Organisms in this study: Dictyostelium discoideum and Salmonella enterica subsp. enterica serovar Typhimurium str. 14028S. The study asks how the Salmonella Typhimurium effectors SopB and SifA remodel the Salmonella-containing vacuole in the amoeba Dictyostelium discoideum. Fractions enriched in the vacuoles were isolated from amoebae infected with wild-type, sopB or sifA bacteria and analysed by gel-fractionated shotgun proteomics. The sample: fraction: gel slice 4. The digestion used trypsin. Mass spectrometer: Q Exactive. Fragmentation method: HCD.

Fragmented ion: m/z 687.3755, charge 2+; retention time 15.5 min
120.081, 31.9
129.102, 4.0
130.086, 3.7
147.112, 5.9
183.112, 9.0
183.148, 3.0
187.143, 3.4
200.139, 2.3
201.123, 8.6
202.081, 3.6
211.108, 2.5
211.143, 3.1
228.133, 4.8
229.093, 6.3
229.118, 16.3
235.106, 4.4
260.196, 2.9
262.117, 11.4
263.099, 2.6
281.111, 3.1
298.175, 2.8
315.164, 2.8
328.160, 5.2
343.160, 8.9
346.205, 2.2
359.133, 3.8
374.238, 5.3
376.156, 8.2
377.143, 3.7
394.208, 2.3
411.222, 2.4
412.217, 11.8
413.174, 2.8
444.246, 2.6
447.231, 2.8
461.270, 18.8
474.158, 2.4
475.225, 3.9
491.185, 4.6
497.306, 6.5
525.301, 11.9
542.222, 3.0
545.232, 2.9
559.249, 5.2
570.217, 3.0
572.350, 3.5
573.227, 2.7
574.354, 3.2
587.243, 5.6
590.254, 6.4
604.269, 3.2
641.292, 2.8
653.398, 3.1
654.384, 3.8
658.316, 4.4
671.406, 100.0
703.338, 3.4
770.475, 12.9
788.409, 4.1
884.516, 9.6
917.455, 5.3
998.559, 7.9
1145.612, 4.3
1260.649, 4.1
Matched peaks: 147.112: y1; 260.196: y2; 374.238: y3; 461.270: y4; 574.354: y5; 671.406: y6; 770.475: y7; 884.516: y8; 998.559: y9; 1260.649: y11; 229.118: b2; 604.269: b5; 703.338: b6; 129.102: y1-H2O; 130.086: y1-NH3; 444.246: y4-NH3; 653.398: y6-H2O; 654.384: y6-NH3; 211.108: b2-H2O; 587.243: b5-NH3; 201.123: a2; 183.148: int(PI-CO); 200.139: int(NI-CO); 202.081: int(SN); 211.143: int(PI); 228.133: int(NI); 229.093: int(NN); 262.117: int(FN); 298.175: int(PIS); 315.164: int(ISN); 328.160: int(NNV); 377.143: int(DFN); 412.217: int(PISN); 475.225: int(FNNV); 491.185: int(DFNN); 525.301: int(PISNI); 120.081: imm. F
Proposed peptide: IDFNNVPISNIK
Confidence in the match: 0.99
Formula: C62H100N16O19
Calculated monoisotopic mass: 1372.7351 Da
Mass error: +1.0 ppm
Share of listed intensity explained: 75%
Cleavages seen: 11 of 11
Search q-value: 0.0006
Measured neutral mass: 1372.736 Da